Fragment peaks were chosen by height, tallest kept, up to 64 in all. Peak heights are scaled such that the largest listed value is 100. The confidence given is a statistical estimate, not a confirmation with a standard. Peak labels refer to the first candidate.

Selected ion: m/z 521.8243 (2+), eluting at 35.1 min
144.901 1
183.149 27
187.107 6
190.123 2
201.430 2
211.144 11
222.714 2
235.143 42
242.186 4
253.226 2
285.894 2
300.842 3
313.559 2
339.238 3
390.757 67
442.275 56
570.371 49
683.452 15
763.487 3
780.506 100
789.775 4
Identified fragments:
m/z 442.275: y4
m/z 570.371: y5
m/z 683.452: y6
m/z 780.506: y7
m/z 390.757: y7^2
m/z 763.487: y7-NH3
m/z 235.143: a2
m/z 183.149: int(PI-CO)
m/z 211.144: int(PI)
m/z 242.186: int(IK)
m/z 339.238: int(PIK)
Best candidate: YVPIKPIGR
ID confidence: 0.99
Modified residues: none; Elemental formula: C50H83N13O11; Calculated mass: 1041.6335 Da; Error: +0.5 ppm; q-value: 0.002; Neutral mass: 1041.634 Da

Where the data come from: The sample was obtained from Arabidopsis thaliana. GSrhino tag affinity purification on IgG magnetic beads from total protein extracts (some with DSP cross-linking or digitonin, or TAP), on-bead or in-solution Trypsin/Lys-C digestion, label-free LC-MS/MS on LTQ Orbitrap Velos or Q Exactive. Enzyme: trypsin.